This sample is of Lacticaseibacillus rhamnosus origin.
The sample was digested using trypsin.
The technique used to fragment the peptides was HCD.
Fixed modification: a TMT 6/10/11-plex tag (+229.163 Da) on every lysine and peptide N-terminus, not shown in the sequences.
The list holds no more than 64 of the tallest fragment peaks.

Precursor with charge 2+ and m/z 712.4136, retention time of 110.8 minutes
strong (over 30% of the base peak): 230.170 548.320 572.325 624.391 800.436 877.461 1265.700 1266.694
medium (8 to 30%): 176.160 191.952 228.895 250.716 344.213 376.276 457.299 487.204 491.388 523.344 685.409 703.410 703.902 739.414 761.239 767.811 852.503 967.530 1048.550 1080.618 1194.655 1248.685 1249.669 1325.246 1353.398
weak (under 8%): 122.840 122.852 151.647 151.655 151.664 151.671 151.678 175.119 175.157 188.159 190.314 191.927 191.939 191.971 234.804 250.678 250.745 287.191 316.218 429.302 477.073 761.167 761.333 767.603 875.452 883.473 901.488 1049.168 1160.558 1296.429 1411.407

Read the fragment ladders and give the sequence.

The precursor at m/z 712.4136 with charge 2+ has a neutral mass of 1422.813 Da.

y fragments, read from the C-terminus, starting with one water and one proton (19.018):
y1 376.276: +357.258 = K(+229.16)
y2 523.344: +147.068 = F
y3 624.391: +101.047 = T
y4 739.414: +115.023 = D
y5 852.503: +113.089 = L/I
y6 967.530: +115.027 = D
y7 1080.618: +113.088 = L/I
Last y ion to MH+: 343.20 = N with the terminal +229.16

In the b series, reading runs from the N-terminus and begins at a proton (1.007):
b1 344.213: +343.206 = N with the terminal +229.16
b2 457.299: +113.086 = L/I
b3 572.325: +115.026 = D
b4 685.409: +113.084 = L/I
b5 800.436: +115.027 = D
b6 901.488: +101.052 = T
b7 1048.550: +147.062 = F
Gap from the last b ion to MH+ - H2O: 357.26 = K(+229.16)

The matched peptide reads NLDIDTFK and has a calculated mass of 1422.812 Da. The masses do not tell L from I, so that choice is not read from the ladders.

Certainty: near certain, 99%
Fragment assignments: 230.170 is tag ion; 316.218 is a(1)+; 344.213 is b(1)+; 376.276 is y(1)+; 429.302 is a(2)+; 457.299 is b(2)+; 523.344 is y(2)+; 572.325 is b(3)+; 624.391 is y(3)+; 685.409 is b(4)+; 703.410 is prec-H2O++; 703.902 is prec-NH3++; 739.414 is y(4)+; 800.436 is b(5)+; 852.503 is y(5)+; 883.473 is b(6)-H2O+; 901.488 is b(6)+; 967.530 is y(6)+; 1048.550 is b(7)+; 1080.618 is y(7)+